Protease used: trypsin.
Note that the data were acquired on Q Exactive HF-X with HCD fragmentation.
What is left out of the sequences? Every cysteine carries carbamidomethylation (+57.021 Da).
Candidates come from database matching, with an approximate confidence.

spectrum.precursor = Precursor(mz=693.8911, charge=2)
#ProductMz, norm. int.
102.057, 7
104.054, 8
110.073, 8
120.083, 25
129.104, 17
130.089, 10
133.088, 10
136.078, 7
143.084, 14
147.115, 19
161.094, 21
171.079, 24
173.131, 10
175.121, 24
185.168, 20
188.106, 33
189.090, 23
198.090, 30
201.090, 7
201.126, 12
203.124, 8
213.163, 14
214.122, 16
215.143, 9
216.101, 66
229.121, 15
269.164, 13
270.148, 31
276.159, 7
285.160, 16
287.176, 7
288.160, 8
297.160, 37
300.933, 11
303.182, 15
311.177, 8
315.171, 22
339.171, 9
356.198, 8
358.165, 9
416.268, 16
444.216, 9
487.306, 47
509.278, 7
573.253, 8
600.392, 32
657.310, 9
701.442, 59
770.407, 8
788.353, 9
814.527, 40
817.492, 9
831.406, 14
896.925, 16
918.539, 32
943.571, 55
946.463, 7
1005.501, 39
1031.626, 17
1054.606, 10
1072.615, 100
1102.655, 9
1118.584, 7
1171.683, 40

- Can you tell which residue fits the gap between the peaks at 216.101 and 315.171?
  The difference is 99.070, which corresponds to valine (V), residue mass 99.068.

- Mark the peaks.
  175.121  y(1) +R
303.182  y(2) +Q
416.268  y(3) +L
487.306  y(4) +A
600.392  y(5) +I
701.442  y(6) +T
814.527  y(7) +L
943.571  y(8) +E
1072.615  y(9) +E
1171.683  y(10) +V
216.101  b(2) +NT
315.171  b(3) +V
444.216  b(4) +E
1054.606  y(9)-H2O
198.090  b(2)-H2O
297.160  b(3)-H2O
188.106  a(2)
287.176  a(3)
173.131  int(TV-CO)
201.126  int(TV)
215.143  int(LT)
229.121  int(VE)
358.165  int(VEE)
102.057  imm. E

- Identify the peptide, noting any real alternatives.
  NTVEELTIALQR - very strong, 99%

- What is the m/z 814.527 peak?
  m/z 814.527 represents y(7), namely the last 7 residues (LTIALQR), charge 1+.

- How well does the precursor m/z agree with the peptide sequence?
  Computed m/z 693.8830, giving +11.7 ppm error.

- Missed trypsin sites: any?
  Missed cleavages: none.

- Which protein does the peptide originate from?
  RNA polymerase sigma factor SigB (sigB, A0A1D2KBV1, Brochothrix thermosphacta), residues 121 to 132.